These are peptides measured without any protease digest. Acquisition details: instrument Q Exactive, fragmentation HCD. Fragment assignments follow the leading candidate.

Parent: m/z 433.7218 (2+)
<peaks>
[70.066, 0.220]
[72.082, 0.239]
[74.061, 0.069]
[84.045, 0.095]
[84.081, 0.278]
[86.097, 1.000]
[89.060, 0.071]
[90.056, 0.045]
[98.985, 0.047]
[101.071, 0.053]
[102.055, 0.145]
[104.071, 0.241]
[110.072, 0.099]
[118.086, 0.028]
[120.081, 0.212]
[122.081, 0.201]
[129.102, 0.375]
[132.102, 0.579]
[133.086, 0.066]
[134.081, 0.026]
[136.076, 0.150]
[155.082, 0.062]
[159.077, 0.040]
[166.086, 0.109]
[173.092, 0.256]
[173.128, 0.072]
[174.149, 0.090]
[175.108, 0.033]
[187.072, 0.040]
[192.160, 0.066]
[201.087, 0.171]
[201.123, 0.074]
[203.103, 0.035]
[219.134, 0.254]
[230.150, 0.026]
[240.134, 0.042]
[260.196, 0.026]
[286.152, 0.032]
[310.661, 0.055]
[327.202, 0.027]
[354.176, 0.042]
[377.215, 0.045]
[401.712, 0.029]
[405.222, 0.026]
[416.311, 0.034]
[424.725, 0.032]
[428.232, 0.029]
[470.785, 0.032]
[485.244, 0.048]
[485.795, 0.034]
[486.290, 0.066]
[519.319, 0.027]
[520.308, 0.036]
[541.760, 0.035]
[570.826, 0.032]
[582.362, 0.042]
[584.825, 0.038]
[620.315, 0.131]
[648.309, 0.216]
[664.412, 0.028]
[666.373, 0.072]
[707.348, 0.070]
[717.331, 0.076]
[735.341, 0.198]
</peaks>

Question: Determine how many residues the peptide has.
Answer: 8 residues long.

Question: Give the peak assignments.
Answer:
E-H2O immonium	84.045
L/I immonium	86.097
E immonium	102.055
y1	132.102
Y immonium	136.076
a2	173.092
b2	201.087
y2-H2O	201.123
y2	219.134
int(ER)	286.152
b5	485.244
a6	620.315
b6	648.309
a7	707.348
b7-H2O	717.331
b7	735.341

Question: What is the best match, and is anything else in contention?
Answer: AERAGYSL
Match probability: 99%

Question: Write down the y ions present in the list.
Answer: y1 and y2.

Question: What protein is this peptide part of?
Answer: RNA polymerase II-associated protein 1 (RPAP1, Q9BWH6), residues 385 to 392.